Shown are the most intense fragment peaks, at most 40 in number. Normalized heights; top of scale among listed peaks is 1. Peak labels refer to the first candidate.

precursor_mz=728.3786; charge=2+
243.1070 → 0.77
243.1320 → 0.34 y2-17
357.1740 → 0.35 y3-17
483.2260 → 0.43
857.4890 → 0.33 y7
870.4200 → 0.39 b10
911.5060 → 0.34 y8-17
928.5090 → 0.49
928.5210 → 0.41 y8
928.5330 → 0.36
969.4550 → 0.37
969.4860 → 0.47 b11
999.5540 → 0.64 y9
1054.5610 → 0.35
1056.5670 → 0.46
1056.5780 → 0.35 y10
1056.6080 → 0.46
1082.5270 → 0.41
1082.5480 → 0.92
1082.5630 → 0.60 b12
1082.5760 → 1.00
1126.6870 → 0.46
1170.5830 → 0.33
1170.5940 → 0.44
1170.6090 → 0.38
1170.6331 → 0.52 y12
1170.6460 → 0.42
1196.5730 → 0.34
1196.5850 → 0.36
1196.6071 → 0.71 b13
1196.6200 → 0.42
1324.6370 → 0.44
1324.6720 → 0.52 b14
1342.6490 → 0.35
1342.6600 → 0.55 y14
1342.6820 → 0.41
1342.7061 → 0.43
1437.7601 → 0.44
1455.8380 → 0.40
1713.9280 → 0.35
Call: IGDGGGAADRVINQI, probability 0.99
Theoretical neutral mass: 1454.7478 Da
Precursor mass error: -3.5 ppm
Matched intensity: 35%
Protein: Transitional endoplasmic reticulum ATPase (VCP, P55072)
Species: Homo sapiens
Neutral mass: 1454.743 Da
Residues the ladder does not order: G2-D3, D9-R10

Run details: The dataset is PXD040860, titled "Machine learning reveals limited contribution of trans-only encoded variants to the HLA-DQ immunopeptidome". Organism(s): Homo sapiens. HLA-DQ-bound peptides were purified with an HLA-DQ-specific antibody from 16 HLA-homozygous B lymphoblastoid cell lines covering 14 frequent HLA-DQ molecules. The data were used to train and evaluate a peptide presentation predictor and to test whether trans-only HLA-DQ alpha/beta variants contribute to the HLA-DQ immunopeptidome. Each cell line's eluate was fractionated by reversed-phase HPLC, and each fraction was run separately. Conditions of this sample: run type: fraction series; strain: IHW09090; material: HLA-homozygous B lymphoblastoid cells; medium: RPMI with 15% fetal bovine serum and sodium pyruvate; extract: HLA-DQ-bound peptides (SPVL3 antibody affinity eluate); fraction: RP-HPLC fraction 20. The experiment did not involve protease digestion of the sample. Spectrometer: TripleTOF 5600.